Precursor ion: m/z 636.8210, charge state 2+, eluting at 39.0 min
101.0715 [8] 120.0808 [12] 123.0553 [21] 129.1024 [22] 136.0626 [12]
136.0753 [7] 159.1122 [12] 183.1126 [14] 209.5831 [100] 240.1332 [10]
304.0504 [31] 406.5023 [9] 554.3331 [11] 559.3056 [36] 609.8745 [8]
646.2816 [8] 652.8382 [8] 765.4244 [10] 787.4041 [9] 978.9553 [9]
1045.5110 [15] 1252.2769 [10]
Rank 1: LNEEDLPISDK
Reliability: 0.90
Chemical formula: C54H89N13O22
Share of listed intensity explained: 21%
Bond coverage: 3 of 10
Protein match: SAG-related sequence SRS16B (SRS16B, A0A125YJX5)
Position in protein: 179-189
Stretches of unproven order: L1-N2, D5-L6, P7-K11
Matched peaks:
129.10 → y1-H2O
559.31 → y5
787.40 → y7
1045.51 → y9

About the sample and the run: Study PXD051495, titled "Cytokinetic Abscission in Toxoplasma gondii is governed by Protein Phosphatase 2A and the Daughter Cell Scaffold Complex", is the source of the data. Sampled organism(s): Toxoplasma gondii. enzyme=trypsin. MS instrument: Q Exactive HF.